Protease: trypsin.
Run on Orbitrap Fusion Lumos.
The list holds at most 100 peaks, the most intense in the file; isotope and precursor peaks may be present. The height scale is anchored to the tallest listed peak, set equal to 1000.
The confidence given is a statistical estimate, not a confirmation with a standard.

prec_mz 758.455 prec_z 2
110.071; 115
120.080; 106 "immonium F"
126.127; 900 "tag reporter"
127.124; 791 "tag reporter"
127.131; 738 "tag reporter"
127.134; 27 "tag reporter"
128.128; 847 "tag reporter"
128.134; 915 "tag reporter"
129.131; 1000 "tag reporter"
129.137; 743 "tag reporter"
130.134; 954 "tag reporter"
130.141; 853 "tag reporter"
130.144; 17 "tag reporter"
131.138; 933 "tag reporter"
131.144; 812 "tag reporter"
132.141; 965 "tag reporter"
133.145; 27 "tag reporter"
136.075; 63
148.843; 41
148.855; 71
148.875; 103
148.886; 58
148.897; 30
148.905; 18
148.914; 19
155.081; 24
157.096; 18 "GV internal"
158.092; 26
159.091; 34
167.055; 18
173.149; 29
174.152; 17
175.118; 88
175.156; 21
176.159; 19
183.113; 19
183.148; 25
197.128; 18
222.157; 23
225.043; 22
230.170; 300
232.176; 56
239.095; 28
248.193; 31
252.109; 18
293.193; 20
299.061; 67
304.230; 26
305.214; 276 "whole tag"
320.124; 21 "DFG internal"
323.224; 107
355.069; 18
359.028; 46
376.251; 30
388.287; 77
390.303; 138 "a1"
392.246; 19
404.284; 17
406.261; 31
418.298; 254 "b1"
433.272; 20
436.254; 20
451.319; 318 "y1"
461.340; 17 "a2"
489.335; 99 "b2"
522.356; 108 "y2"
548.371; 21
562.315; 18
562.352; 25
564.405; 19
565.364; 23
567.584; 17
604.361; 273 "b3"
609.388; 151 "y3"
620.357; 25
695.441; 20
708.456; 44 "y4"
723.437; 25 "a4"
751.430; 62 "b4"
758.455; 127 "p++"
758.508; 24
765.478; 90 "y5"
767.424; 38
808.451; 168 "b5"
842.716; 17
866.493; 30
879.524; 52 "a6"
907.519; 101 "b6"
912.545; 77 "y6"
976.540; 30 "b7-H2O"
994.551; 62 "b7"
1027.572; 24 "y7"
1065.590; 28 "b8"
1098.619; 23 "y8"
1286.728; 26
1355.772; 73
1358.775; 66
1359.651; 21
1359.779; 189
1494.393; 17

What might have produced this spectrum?
(tmtpro)-LADFGVSAK(tmtpro)
Confidence in the match: confident

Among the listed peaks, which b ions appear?
b1, b2, b3, b4, b5, b6, b7 and b8.

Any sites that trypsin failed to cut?
No site was missed.

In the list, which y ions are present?
y1, y2, y3, y4, y5, y6, y7 and y8.